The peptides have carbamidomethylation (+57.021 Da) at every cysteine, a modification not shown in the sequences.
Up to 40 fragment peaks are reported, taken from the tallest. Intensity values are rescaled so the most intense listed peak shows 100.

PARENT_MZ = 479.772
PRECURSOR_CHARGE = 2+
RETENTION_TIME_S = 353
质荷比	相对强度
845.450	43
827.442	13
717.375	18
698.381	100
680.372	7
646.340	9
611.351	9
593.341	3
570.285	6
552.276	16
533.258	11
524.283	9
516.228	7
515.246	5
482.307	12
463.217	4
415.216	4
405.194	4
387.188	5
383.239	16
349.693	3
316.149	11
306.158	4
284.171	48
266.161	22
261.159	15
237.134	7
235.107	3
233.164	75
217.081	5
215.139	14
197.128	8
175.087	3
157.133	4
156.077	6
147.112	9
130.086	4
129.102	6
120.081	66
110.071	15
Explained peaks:
mz,ion
147.112,y1
284.171,y2
383.239,y3
482.307,y4
611.351,y5
698.381,y6
349.693,y6++
845.450,y7
261.159,b2
129.102,y1-H2O
130.086,y1-NH3
266.161,y2-H2O
593.341,y5-H2O
680.372,y6-H2O
827.442,y7-H2O
233.164,a2
217.081,int SE
235.107,int FS
237.134,int VH
316.149,int SEV
415.216,int SEVV
463.217,int FSEV
110.071,immonium H
120.081,immonium F
Candidate peptides:
  LFSEVVHK [near certain, 99%]
Modified residues: none
Formula: C45H71N11O12
Calculated monoisotopic mass: 957.5284 Da
Cleavages seen: 7 of 7
Stretches of unproven order: none

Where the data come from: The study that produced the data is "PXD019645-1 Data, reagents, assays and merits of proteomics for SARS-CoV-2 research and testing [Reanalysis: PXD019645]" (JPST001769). Protein cleavage by trypsin. Mass spectrometer used: Orbitrap Fusion Lumos.